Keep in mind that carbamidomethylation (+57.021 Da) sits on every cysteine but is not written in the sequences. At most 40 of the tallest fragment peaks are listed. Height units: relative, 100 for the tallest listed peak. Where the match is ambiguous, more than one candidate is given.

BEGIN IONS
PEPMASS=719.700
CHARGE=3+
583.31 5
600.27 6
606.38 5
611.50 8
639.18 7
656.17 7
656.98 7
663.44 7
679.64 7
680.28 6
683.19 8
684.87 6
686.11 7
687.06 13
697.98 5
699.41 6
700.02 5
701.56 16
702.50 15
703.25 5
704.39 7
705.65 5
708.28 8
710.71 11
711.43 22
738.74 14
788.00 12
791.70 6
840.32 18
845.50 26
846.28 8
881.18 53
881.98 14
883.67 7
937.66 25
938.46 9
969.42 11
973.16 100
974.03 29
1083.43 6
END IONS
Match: VLALADVPGTHEFLLM[Oxidation]DDGK, probability 65%; VLALADVP[Oxidation]GTHEFLLMDDGK, probability 15%; other, probability 20%
The fragments leave the site open.
Fragment ions for the leading candidate: 1083.43 [y9], 738.74 [y13²⁺], 788.00 [y14²⁺], 845.50 [y15²⁺], 881.18 [y16²⁺], 973.16 [y18²⁺], 687.06 [y19³⁺], 583.31 [b6], 937.66 [y17²⁺ or b10]

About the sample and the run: The origin of the sample is Ceratopteris richardii. Native protein complexes of fern (Ceratopteris richardii) frond extract were separated by size exclusion chromatography to profile co-fractionating proteins. Runs are consecutive fractions of a single separation, with no treatment comparison. Experimental condition: run type: fraction series; material: frond extract; extract: native extract, size exclusion chromatography. Protease: trypsin. Instrument for these spectra: Orbitrap Fusion. Expect fragment mass errors of up to 0.5 m/z.